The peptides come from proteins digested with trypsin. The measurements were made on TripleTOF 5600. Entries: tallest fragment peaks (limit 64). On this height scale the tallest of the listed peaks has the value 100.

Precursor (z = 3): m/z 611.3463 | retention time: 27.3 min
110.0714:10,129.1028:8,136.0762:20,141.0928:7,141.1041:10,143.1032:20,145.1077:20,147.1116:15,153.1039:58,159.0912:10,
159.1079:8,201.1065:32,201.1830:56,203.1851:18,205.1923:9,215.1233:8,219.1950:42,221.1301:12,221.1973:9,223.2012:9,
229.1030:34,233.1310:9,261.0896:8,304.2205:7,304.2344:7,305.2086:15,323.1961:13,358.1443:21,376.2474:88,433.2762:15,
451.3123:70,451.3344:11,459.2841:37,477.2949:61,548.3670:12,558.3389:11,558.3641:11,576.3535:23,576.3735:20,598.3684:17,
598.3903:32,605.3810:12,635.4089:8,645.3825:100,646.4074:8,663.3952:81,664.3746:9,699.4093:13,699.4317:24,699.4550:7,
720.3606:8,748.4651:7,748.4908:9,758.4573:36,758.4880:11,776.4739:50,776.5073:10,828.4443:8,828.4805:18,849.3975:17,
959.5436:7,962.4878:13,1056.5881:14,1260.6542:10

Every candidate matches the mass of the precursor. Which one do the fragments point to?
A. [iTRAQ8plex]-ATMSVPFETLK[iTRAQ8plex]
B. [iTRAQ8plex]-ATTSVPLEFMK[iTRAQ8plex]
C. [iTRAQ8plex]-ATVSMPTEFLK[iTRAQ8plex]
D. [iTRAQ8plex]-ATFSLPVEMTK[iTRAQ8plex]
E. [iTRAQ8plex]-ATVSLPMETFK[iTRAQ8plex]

E, namely [iTRAQ8plex]-ATVSLPMETFK[iTRAQ8plex].

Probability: 99%
Peak identities: int. ME = 261.09, int. PME = 358.14, b1 = 376.25, y1 = 451.31, b2-H2O = 459.28, b2 = 477.29, a3 = 548.37, b3-H2O = 558.36, b3 = 576.37, y2 = 598.39, b4-H2O = 645.38, b4 = 663.40, y3 = 699.43, b5-H2O = 758.46, b5 = 776.47, y4 = 828.48, y6 = 1056.59